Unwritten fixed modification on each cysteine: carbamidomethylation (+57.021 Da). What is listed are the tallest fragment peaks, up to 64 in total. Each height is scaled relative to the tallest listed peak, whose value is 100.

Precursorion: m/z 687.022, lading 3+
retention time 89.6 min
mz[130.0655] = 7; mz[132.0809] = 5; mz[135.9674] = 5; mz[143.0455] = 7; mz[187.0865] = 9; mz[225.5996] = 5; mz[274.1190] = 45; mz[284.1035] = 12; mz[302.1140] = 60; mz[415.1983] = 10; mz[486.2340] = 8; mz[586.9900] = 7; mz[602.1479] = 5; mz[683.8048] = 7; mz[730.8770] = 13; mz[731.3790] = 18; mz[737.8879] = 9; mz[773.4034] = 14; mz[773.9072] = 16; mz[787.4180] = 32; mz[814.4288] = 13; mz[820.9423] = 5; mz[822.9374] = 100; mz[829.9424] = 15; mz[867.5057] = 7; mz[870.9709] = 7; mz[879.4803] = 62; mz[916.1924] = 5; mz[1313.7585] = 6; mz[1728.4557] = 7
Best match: DWIAICYNRHTEILRV
Posterior probability: 0.90
Modified residues: only the fixed ones
Formula: C92H143N27O25S
Measured neutral mass: 2058.044 Da
Explained peaks:
mz[130.0655] = 7 "n/a"; mz[132.0809] = 5 "n/a"; mz[135.9674] = 5 "n/a"; mz[143.0455] = 7 "n/a"; mz[187.0865] = 9 "n/a"; mz[225.5996] = 5 "n/a"; mz[274.1190] = 45 "a2"; mz[284.1035] = 12 "b2-H2O"; mz[302.1140] = 60 "b2"; mz[415.1983] = 10 "b3"; mz[486.2340] = 8 "b4"; mz[586.9900] = 7 "n/a"; mz[602.1479] = 5 "n/a"; mz[683.8048] = 7 "n/a"; mz[730.8770] = 13 "y11^2+"; mz[731.3790] = 18 "y11^2+ isotope"; mz[737.8879] = 9 "n/a"; mz[773.4034] = 14 "n/a"; mz[773.9072] = 16 "n/a"; mz[787.4180] = 32 "y12^2+"; mz[814.4288] = 13 "y13-NH3^2+"; mz[820.9423] = 5 "n/a"; mz[822.9374] = 100 "y13^2+"; mz[829.9424] = 15 "n/a"; mz[867.5057] = 7 "y7"; mz[870.9709] = 7 "y14-NH3^2+"; mz[879.4803] = 62 "y14^2+"; mz[916.1924] = 5 "n/a"; mz[1313.7585] = 6 "n/a"; mz[1728.4557] = 7 "n/a"

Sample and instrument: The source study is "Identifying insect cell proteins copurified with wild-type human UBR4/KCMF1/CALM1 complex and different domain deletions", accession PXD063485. Source organism: Trichoplusia ni. Sample details: strain: High Five cells; material: purified recombinant human UBR4/KCMF1/CALM1 complex with copurified insect proteins; extract: HisTrap affinity and size-exclusion purification. The proteins underwent Asp-N digestion. Acquired on Orbitrap Exploris 480 with HCD.